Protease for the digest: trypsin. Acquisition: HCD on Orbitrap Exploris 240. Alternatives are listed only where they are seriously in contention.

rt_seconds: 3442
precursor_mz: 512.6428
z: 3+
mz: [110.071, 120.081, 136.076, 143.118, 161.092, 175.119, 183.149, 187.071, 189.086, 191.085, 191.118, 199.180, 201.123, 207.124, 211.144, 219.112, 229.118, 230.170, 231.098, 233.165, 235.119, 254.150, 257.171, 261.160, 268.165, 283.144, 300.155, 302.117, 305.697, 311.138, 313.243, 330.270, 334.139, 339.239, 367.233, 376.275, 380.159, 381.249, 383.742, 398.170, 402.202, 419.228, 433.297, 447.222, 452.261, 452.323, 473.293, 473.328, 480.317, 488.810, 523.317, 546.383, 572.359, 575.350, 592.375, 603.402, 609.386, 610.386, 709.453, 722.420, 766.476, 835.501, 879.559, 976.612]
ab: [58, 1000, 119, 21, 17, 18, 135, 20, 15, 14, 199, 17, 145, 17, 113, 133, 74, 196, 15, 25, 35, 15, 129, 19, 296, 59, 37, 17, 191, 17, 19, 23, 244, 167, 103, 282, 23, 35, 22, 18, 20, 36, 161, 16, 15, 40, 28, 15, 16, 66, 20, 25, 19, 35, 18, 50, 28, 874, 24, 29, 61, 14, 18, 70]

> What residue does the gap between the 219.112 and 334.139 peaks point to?
The spacing of 115.027 matches aspartate (D), whose residue mass is 115.027.

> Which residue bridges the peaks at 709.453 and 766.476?
The separation is 57.023, consistent with glycine (G) at residue mass 57.021.

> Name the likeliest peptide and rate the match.
  FADILPLGVPHK(+229.16), 99%

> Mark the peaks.
mz,ion
120.081,imm F
610.386,y3
268.165,int PLG
376.275,y1
334.139,b3
191.118,a2
230.170,intact tag
305.697,y3 2+
201.123,int DI-CO
183.149,int LP-CO
219.112,b2
257.171,y2 2+
211.144,int LP
367.233,int PLGV
229.118,int DI
976.612,y7
488.810,y7 2+
766.476,y5
110.071,imm H
300.155,int ADI
419.228,a4
381.249,int LPLG
235.119,int PH
709.453,y4
383.742,y5 2+
187.071,int AD
592.375,y3-H2O
879.559,y6
207.124,int PH-CO
447.222,b4
254.150,int GVP

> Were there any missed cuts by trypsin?
No missed cleavages.